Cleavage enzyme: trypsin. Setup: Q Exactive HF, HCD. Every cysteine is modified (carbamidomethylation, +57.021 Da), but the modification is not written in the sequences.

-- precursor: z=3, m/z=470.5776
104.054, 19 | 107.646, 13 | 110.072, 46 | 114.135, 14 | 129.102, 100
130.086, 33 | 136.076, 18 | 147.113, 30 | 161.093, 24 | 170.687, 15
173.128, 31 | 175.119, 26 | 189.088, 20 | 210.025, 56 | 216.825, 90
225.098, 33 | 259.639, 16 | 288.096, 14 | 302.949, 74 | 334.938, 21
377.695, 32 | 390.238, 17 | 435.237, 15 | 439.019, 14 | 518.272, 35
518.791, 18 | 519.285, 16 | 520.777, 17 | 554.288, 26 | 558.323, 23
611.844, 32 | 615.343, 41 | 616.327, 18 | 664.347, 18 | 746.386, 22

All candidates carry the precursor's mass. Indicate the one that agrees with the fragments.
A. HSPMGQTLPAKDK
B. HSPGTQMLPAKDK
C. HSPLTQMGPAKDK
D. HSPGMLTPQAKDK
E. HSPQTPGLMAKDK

Option C, HSPLTQMGPAKDK.

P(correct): 99%
Matched peaks: {"104.054": "immonium M", "110.072": "immonium H", "129.102": "y1-H2O+", "130.086": "y1-NH3+", "147.113": "y1+", "225.098": "b2+", "259.639": "b5-H2O++", "390.238": "y3+", "435.237": "b4+", "518.272": "b5-H2O+", "558.323": "y5+", "615.343": "y6+", "664.347": "b6+", "746.386": "y7+"}